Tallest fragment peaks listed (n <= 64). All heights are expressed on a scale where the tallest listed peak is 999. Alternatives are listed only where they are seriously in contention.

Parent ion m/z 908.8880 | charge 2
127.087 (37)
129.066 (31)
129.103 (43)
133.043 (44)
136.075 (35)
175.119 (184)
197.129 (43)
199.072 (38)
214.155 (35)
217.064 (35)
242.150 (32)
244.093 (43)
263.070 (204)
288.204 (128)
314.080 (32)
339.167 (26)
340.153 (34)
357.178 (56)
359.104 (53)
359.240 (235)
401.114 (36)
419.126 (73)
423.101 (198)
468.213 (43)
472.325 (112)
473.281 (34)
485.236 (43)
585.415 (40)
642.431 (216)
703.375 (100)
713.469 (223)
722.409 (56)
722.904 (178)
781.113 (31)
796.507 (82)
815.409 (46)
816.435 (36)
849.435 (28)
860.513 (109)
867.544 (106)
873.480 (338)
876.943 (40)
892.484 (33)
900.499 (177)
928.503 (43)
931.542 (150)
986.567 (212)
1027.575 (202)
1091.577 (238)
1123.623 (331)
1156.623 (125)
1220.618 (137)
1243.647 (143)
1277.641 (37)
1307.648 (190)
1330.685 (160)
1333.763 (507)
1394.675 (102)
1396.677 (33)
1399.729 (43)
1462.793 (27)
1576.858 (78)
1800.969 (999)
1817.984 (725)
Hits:
#1 M[Oxidation]DC[Carbamidomethyl]SSEC[Carbamidomethyl]AM[Oxidation]AGLLALR (99%)
PTMs: oxidation on M1, carbamidomethylation on C3, carbamidomethylation on C7 and oxidation on M9 | Error: -0.5 ppm | Intensity explained: 42% | Bond coverage: 14 of 15 | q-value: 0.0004 | Order taken from the database: M1-D2
Peaks accounted for: 133.04 C(cam) immonium | 175.12 y1+ | 199.07 b2-CH4SO+ | 242.15 internal AGL | 263.07 b2+ | 288.20 y2+ | 359.10 b3-CH4SO+ | 359.24 y3+ | 423.10 b3+ | 472.33 y4+ | 585.42 y5+ | 642.43 y6+ | 713.47 y7+ | 796.51 y8-CH4SO+ | 860.51 y8+ | 867.54 y9-CH4SO+ | 931.54 y9+ | 1027.58 y10-CH4SO+ | 1091.58 y10+ | 1156.62 y11-CH4SO+ | 1220.62 y11+ | 1243.65 y12-CH4SO+ | 1307.65 y12+ | 1330.69 y13-CH4SO+ | 1394.68 y13+

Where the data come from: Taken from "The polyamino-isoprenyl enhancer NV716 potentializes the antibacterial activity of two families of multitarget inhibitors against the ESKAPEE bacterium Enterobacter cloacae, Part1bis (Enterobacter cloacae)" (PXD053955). In terms of species, the sample is from Enterobacter cloacae. Sample conditions: strain: ATCC 23355; material: cell lysate; extract: streptavidin enrichment of click-labelled proteins. enzyme=trypsin. Instrument | Q Exactive Plus. The peak lists were processed by MaxQuant, which moves fragments of known charge to their 1+ m/z.